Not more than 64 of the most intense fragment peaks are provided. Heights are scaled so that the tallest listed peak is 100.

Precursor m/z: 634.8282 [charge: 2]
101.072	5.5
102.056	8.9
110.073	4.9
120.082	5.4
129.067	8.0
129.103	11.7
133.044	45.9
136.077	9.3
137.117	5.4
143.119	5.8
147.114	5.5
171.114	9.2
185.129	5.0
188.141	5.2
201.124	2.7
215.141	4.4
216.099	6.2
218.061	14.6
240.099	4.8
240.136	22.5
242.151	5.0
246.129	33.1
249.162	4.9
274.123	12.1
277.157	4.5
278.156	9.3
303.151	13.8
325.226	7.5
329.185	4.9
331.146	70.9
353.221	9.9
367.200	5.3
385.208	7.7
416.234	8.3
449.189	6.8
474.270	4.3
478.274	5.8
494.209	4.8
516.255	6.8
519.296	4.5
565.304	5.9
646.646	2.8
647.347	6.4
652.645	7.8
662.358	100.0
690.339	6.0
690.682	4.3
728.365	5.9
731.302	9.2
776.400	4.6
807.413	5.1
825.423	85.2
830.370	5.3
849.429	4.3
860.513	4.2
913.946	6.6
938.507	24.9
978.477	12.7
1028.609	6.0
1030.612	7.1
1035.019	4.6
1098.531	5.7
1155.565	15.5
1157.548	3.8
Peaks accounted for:
147.114  y(1)+
278.156  y(2)+
478.274  y(4)+
565.304  y(5)+
662.358  y(6)+
825.423  y(7)+
938.507  y(8)+
1098.531  y(9)+
1155.565  y(10)+
171.114  b(2)+
331.146  b(3)+
129.103  y(1)-H2O+
807.413  y(7)-H2O+
143.119  a(2)+
303.151  a(3)+
201.124  internal-SL
218.061  internal-GC[+57.0215]
246.129  internal-C[+57.0215]I-CO
249.162  internal-IY-CO
274.123  internal-C[+57.0215]I
277.157  internal-IY
385.208  internal-PSSL
494.209  internal-GC[+57.0215]IY
516.255  internal-PSSLM
133.044  C(cam) immonium
136.077  Y immonium
Rank 1: LGC[+57.0215]IYPSSLMK
Certainty: 0.99
Not ruled out: -
Modifications: carbamidomethylation on C3 | Elemental formula: C56H93N13O16S2 | Precursor error: +9.0 ppm | Protein match: Protein NYNRIN (NYNRIN, Q9P2P1) | Location: 1872-1882 | Species: Homo sapiens | Measured neutral mass: 1267.642 Da

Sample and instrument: Sample from Homo sapiens. Protease used: trypsin. The fragmentation method was HCD.